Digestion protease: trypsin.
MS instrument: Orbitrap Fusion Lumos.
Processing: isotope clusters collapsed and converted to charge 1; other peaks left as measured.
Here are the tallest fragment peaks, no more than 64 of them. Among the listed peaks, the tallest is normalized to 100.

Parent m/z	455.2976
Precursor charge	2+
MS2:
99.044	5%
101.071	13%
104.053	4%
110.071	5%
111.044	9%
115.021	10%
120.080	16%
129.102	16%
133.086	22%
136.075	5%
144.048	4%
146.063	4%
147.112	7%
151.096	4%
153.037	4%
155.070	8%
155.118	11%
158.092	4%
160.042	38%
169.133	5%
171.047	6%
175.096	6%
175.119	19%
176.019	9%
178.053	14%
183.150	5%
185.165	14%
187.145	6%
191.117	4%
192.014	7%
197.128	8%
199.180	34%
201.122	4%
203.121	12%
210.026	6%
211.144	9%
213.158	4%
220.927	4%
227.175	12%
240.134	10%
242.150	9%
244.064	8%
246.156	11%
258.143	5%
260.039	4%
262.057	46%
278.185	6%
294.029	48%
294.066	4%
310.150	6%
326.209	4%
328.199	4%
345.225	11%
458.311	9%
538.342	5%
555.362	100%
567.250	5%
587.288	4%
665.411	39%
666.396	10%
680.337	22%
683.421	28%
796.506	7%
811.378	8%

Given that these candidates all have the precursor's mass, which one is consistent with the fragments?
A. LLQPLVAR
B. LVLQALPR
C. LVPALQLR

The answer is LLQPLVAR, option A.

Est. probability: 99%
Peak assignments:
* 175.12 = y1
* 246.16 = y2
* 345.23 = y3
* 458.31 = y4
* 555.36 = y5
* 278.19 = y5 2+
* 683.42 = y6
* 796.51 = y7
* 227.18 = b2
* 158.09 = y1-NH3
* 328.20 = y3-NH3
* 666.40 = y6-NH3
* 199.18 = a2
* 101.07 = Imm-Q